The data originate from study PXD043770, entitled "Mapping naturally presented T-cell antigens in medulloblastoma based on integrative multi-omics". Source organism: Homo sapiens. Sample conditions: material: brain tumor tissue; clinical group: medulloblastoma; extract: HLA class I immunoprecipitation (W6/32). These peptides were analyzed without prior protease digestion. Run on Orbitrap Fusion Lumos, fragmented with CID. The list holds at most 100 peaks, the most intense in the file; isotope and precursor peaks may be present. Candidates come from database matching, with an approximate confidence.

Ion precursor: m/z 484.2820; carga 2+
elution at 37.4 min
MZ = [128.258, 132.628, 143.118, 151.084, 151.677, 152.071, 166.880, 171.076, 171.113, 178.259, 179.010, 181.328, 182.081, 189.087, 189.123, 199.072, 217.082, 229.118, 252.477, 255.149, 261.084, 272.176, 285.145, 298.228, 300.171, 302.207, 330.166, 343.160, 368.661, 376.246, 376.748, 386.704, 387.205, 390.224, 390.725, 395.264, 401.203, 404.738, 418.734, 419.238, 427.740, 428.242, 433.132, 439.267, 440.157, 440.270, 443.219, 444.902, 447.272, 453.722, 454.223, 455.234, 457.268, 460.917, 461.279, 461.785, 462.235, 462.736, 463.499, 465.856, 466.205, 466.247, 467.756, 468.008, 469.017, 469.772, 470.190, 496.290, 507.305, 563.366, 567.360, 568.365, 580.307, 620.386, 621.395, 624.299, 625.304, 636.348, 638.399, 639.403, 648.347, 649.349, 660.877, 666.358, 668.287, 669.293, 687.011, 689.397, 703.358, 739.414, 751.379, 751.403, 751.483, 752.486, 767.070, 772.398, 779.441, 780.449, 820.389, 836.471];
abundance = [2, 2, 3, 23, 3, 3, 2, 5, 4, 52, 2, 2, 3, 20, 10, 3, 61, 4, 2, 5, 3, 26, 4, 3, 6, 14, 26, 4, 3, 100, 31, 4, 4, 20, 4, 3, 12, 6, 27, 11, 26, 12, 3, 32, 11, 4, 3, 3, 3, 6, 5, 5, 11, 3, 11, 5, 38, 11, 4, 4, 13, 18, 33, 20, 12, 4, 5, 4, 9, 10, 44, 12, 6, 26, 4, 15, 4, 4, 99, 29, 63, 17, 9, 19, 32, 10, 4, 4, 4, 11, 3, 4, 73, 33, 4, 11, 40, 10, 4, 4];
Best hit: SEIAKHIGI
Match confidence: very high
Runners-up: none close
Chemical formula: C43H74N12O13
Monoisotopic mass: 966.5498 Da
Error: -0.4 ppm
Matched intensity: 56%
Backbone bonds with an ion: 7 of 8
Source protein: Glutamate receptor 4 (GRIA4, P48058)
Residues: 452-460
Order not fixed by the main ion series: S1-E2
Annotation:
ion	m/z
y2-18	171.113
a2	189.087
y2	189.123
b2-18	199.072
b2	217.082
y3	302.207
b3	330.166
y7^2	376.246
y7^2 M+1	376.748
b7^2	390.224
b7^2 M+1	390.725
b4	401.203
b8^2	418.734
b8^2 M+1	419.238
y4	439.267
y4 M+1	440.270
y5	567.360
y5 M+1	568.365
y6	638.399
y6 M+1	639.403
b6-18	648.347
b6-18 M+1	649.349
b6	666.358
y7	751.483
y7 M+1	752.486
b7	779.441
b7 M+1	780.449